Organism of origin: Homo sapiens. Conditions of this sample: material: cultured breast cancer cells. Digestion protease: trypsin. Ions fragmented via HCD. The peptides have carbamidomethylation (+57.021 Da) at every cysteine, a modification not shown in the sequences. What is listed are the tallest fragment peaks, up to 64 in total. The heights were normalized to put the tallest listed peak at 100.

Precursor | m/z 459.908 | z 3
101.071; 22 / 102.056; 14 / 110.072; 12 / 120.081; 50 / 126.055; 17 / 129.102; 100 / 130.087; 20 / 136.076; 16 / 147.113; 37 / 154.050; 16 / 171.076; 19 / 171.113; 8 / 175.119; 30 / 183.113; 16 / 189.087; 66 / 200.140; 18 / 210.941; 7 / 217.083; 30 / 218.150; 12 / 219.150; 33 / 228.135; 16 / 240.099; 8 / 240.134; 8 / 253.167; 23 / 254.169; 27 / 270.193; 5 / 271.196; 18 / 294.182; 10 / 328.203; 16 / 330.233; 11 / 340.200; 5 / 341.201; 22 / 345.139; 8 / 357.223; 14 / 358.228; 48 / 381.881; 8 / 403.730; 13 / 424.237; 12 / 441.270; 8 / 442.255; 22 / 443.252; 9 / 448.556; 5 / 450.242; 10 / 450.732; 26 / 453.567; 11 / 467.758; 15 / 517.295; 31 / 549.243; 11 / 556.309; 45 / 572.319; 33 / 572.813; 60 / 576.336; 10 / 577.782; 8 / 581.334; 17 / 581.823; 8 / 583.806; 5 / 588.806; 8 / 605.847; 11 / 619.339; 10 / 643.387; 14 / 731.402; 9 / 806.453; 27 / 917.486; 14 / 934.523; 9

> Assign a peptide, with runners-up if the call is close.
SEQVQGAQKQFK - 99%

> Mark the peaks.
101.071 Imm-Q, 102.056 Imm-E, 120.081 Imm-F, 129.102 y1-18, 130.087 y1-17, 147.113 y1, 189.087 a2, 217.083 b2, 294.182 y2, 345.139 b3, 403.730 y7^2, 467.758 y8^2, 517.295 y9^2, 572.813 y10-17^2, 806.453 y7, 917.486 y8-17, 934.523 y8

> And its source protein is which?
Tyrosine-protein kinase JAK1 (JAK1, P23458), residues 485 to 496.